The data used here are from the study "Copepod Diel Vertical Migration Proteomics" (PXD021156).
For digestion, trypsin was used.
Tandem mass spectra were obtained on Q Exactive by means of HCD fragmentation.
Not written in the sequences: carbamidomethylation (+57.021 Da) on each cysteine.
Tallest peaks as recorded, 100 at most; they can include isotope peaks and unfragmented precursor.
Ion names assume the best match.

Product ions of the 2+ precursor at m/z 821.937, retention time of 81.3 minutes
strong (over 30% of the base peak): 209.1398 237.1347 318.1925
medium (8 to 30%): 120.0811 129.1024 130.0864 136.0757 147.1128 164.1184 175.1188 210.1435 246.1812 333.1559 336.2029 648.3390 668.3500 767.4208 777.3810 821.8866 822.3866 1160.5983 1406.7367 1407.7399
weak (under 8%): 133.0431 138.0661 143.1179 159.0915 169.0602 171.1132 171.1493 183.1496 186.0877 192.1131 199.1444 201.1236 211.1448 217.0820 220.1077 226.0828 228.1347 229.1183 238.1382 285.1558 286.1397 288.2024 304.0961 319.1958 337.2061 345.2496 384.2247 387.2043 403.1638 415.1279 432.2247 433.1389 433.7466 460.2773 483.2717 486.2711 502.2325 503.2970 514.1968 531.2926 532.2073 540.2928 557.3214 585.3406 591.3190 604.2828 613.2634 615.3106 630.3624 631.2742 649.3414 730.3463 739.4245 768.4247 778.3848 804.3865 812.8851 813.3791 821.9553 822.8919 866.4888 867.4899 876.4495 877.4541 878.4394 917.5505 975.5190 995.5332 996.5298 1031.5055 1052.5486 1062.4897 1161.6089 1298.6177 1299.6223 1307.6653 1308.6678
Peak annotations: y1 175.1188, y2 288.2024, y7 777.3810, y8 876.4495, y9 975.5190, y11 1160.5983, y12 1307.6653, y13 1406.7367, b2 237.1347, b3 336.2029, b4 483.2717, b5 540.2928, b6 668.3500, b7 767.4208, b8 866.4888, b8++ 433.7466, b3-H2O 318.1925, a2 209.1398, a7 739.4245, int(VV-CO) 171.1493, int(GQ) 186.0877, int(VV) 199.1444, int(QV) 228.1347, int(GQV) 285.1558, int(GMD) 304.0961, int(FGQ) 333.1559, int(GQVV) 384.2247, int(GMDV) 403.1638, int(VFGQ) 432.2247, imm(F) 120.0811, a2 isotope 210.1435, a2 2nd isotope 211.1448, b2 isotope 238.1382, b3-H2O isotope 319.1958, b3 isotope 337.2061, b7 isotope 768.4247, y7 isotope 778.3848, b8 isotope 867.4899, y8 isotope 877.4541, y11 isotope 1161.6089, y12 isotope 1308.6678, y13 isotope 1407.7399
Best match: HVVFGQVVSGMDVIR (0.90)
Mods: none; Calculated mass: 1641.8661 Da; Measured neutral mass: 1641.859 Da